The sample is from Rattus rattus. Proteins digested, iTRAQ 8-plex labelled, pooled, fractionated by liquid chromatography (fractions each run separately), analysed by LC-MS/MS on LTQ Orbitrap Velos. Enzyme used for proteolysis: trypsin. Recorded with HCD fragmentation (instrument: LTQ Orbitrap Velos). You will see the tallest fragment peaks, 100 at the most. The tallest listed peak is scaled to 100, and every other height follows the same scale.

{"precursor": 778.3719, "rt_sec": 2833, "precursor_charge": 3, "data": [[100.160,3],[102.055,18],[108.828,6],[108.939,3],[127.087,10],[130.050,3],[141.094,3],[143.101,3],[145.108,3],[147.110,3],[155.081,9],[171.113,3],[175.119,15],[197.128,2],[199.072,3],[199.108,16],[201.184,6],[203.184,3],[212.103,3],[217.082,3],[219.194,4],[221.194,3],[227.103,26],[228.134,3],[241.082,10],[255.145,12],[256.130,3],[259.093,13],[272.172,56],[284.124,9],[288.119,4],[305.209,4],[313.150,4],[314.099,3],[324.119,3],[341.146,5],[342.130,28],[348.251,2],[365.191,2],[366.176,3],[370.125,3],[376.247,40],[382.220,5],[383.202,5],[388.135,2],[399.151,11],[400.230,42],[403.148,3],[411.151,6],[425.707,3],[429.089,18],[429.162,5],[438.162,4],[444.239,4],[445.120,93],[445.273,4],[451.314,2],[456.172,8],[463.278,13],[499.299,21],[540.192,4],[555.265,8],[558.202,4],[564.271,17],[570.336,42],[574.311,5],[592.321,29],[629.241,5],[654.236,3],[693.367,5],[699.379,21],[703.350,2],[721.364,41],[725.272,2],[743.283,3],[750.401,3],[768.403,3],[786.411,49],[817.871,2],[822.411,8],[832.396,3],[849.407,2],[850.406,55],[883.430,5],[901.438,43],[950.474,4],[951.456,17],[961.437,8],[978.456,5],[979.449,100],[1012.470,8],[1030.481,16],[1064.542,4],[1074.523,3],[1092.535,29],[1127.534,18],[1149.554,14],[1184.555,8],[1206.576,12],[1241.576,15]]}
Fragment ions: 175.119: y1 +R | 272.172: y2 +P | 400.230: y3 +Q | 499.299: y4 +V | 570.336: y5 +A | 699.379: y6 +E | 786.411: y7 +S | 901.438: y8 +D | 1030.481: y9 +E | 1127.534: y10 +P | 564.271: y10^2 | 1184.555: y11 +G | 1241.576: y12 +G | 376.247: b1 +[iTRAQ8plex]-A | 463.278: b2 +S | 592.321: b3 +E | 721.364: b4 +E | 850.406: b5 +E | 979.449: b6 +E | 1092.535: b7 +I | 1149.554: b8 +G | 1206.576: b9 +G | 255.145: y2-NH3 | 382.220: y3-H2O | 383.202: y3-NH3 | 768.403: y7-H2O | 883.430: y8-H2O | 1012.470: y9-H2O | 555.265: y10-H2O^2 | 445.273: b2-H2O | 574.311: b3-H2O | 703.350: b4-H2O | 832.396: b5-H2O | 961.437: b6-H2O | 1074.523: b7-H2O | 348.251: a1 | 693.367: a4 | 822.411: a5 | 951.456: a6 | 1064.542: a7 | 127.087: internal GP-CO | 155.081: internal GP | 171.113: internal IG | 199.072: internal SE-H2O | 199.108: internal PE-CO | 212.103: internal GGP | 217.082: internal SE | 227.103: internal PE | 228.134: internal VQ | 241.082: internal EE-H2O | 259.093: internal EE | 284.124: internal GPE | 288.119: internal SEA | 324.119: internal PED-H2O | 341.146: internal GGPE | 342.130: internal PED | 370.125: internal EEE-H2O | 388.135: internal EEE | 399.151: internal GPED | 403.148: internal DSEA | 429.162: internal PEDS | 558.202: internal PEDSE | 629.241: internal PEDSEA | 102.055: imm. E | 305.209: intact tag
Peptide: [iTRAQ8plex]-ASEEEEIGGPEDSEAVQPR (0.99)
Molecular formula: C89[13C]7H153N26[15N]O40
Monoisotopic mass: 2332.0973 Da
Precursor error: -1.5 ppm
Share of listed intensity explained: 82%